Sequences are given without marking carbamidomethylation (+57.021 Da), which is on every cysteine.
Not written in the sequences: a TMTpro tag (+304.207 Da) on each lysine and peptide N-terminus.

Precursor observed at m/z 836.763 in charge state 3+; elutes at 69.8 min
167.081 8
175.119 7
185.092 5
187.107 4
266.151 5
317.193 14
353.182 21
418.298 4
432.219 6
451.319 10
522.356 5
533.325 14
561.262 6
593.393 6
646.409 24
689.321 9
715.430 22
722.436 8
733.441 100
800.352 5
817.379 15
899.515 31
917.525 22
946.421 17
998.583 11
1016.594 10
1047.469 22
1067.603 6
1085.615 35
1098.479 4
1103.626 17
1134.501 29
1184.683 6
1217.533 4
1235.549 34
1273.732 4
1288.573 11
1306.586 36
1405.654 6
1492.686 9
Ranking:
  LDLSPSVSVATSTEQQEDAAR (99%)
Modified residues: only the fixed ones
Chemical formula: C98[13C]7H175N27[15N]2O41
Monoisotopic mass: 2507.2676 Da
Intensity explained: 89%
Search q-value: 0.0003
Protein: Serine/threonine-protein kinase MRCK beta (Cdc42bpb, Q7TT49)
Position in protein: 981-1001
Protein's organism: Rattus norvegicus
Precursor neutral mass: 2507.267 Da
Marked peaks: int. SP-H2O = 167.081, y1+ = 175.119, int. SP = 185.092, int. SV = 187.107, y3+ = 317.193, b1+ = 418.298, y4+ = 432.219, b2+ = 533.325, y5+ = 561.262, b3+ = 646.409, y6+ = 689.321, b4-H2O+ = 715.430, b4+ = 733.441, y7-NH3+ = 800.352, y7+ = 817.379, b6-H2O+ = 899.515, b6+ = 917.525, y8+ = 946.421, b7-H2O+ = 998.583, b7+ = 1016.594, y9+ = 1047.469, b8-H2O+ = 1085.615, b8+ = 1103.626, y10+ = 1134.501, b9-H2O+ = 1184.683, y11-H2O+ = 1217.533, y11+ = 1235.549, b10+ = 1273.732, y12-H2O+ = 1288.573, y12+ = 1306.586, y13+ = 1405.654, y14+ = 1492.686

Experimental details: Organism: Rattus norvegicus. The sample: material: hippocampus; time: young adult (8 weeks old at start); tmt mix: ethanol gavage and water gavage rats; fraction: 20. The digest was prepared with trypsin. Spectra were acquired on Q Exactive HF.